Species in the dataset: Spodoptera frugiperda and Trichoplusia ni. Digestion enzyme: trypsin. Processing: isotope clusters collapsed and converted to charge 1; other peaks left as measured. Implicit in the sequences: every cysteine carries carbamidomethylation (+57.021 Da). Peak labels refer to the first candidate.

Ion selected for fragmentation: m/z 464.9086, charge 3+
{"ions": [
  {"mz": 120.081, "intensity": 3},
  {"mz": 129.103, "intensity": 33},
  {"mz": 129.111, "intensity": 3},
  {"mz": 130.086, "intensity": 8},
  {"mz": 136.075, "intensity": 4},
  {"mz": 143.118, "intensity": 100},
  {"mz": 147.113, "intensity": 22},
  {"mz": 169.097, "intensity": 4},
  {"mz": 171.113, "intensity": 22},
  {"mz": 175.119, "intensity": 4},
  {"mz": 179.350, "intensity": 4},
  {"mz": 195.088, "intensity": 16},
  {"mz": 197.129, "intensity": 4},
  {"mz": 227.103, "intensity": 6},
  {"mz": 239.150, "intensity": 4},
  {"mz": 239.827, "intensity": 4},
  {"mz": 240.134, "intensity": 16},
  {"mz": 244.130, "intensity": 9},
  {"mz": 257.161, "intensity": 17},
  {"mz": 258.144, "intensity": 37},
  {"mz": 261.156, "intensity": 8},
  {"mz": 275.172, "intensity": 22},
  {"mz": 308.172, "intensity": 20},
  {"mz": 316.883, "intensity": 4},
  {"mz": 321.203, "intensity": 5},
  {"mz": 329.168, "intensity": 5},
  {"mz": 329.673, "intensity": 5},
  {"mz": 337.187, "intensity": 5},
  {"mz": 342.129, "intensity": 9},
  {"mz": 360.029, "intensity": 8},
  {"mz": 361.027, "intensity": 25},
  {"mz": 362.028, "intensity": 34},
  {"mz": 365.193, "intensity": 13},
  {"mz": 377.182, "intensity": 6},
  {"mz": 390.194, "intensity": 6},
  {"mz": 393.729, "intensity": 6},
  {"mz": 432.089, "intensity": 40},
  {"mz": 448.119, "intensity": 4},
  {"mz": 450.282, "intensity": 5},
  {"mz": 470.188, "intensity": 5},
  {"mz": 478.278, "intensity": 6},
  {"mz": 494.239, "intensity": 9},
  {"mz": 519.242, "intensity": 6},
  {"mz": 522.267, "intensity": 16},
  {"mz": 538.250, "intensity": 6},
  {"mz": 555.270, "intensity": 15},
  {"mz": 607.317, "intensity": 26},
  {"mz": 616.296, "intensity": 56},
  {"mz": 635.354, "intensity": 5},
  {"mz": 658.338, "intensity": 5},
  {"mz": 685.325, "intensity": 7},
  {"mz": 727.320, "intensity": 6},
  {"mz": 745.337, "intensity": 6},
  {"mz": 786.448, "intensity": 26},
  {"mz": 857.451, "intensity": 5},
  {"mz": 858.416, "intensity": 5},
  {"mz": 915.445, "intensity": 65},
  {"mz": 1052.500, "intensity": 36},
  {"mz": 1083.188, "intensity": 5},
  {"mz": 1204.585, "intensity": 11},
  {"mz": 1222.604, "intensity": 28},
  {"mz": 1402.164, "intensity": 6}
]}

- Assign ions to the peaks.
  147.11 = y1 | 275.17 = y2 | 390.19 = y3 | 519.24 = y4 | 616.30 = y5 | 745.34 = y6 | 858.42 = y7 | 915.45 = y8 | 1052.50 = y9 | 555.27 = y10^2+ | 1222.60 = y11 | 171.11 = b2 | 478.28 = b5 | 129.10 = y1-H2O | 130.09 = y1-NH3 | 257.16 = y2-H2O | 258.14 = y2-NH3 | 727.32 = y6-H2O | 1204.59 = y11-H2O | 143.12 = a2 | 450.28 = a5 | 195.09 = int. GH | 227.10 = int. EP | 308.17 = int. IGH | 342.13 = int. PED | 365.19 = int. IGHG | 470.19 = int. PEDQ

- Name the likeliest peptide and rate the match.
  AVIGHGIEPEDQK (firm)

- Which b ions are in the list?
  b2 and b5.

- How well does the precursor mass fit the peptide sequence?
  Expected m/z 464.9088; deviation -0.4 ppm.

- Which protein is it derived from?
  Pre-mRNA-processing factor 6 (SFRICE_002178, A0A2H1W4Y1, Spodoptera frugiperda), residues 516 to 528; number of other genes with the same peptide: 2.